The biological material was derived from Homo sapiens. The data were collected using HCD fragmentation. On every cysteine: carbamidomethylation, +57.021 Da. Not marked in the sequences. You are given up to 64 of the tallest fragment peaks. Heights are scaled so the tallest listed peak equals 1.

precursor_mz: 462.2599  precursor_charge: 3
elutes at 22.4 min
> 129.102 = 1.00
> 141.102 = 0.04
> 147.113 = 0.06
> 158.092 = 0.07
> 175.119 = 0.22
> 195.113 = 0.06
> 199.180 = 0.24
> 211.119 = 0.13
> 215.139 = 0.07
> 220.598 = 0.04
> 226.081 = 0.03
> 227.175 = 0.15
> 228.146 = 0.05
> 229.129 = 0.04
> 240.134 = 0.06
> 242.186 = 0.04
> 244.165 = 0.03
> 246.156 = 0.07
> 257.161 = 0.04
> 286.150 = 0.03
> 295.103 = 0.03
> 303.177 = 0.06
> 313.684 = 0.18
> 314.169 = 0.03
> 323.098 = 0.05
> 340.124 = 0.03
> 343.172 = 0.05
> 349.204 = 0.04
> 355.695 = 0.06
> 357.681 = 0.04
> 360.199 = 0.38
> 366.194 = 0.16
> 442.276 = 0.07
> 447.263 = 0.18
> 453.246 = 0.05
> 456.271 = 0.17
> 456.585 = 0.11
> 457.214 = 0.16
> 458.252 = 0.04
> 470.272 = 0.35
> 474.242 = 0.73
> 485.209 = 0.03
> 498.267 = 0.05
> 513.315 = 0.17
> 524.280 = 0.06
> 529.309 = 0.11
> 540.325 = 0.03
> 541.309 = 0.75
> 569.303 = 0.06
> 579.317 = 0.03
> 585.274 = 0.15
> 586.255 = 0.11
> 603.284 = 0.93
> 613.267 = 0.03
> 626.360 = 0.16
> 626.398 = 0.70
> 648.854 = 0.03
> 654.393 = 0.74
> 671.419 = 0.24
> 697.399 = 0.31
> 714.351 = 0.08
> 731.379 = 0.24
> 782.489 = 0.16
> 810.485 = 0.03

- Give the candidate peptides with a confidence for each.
  1) ARLEALKENGGAR | 99%

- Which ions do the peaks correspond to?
  y1-NH3+ (158.092); y1+ (175.119); b2-NH3+ (211.119); b2+ (228.146); y2-NH3+ (229.129); int. LK (242.186); y2+ (246.156); y3-NH3+ (286.150); y3+ (303.177); int. LEA (314.169); y4-NH3+ (343.172); y7-NH3++ (357.681); y4+ (360.199); y7++ (366.194); a4+ (442.276); b8-H2O++ (447.263); b4-NH3+ (453.246); b8++ (456.271); p-NH3+++ (456.585); y5-NH3+ (457.214); y9++ (458.252); b4+ (470.272); y5+ (474.242); a5+ (513.315); b5-NH3+ (524.280); b5+ (541.309); y11++ (579.317); y6-H2O+ (585.274); y6-NH3+ (586.255); y6+ (603.284); a6+ (626.398); y12-NH3++ (648.854); b6+ (654.393); y7-NH3+ (714.351); y7+ (731.379); b7+ (782.489)

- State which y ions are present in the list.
  y1, y2, y3, y4, y5, y6, y7, y9 and y11.

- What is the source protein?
  Apolipoprotein A-I (APOA1, P02647), residues 200 to 212.

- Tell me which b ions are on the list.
  b2, b4, b5, b6, b7 and b8.

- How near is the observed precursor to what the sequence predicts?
  Taking 462.2600 as the calculated m/z, the error equals -0.3 ppm.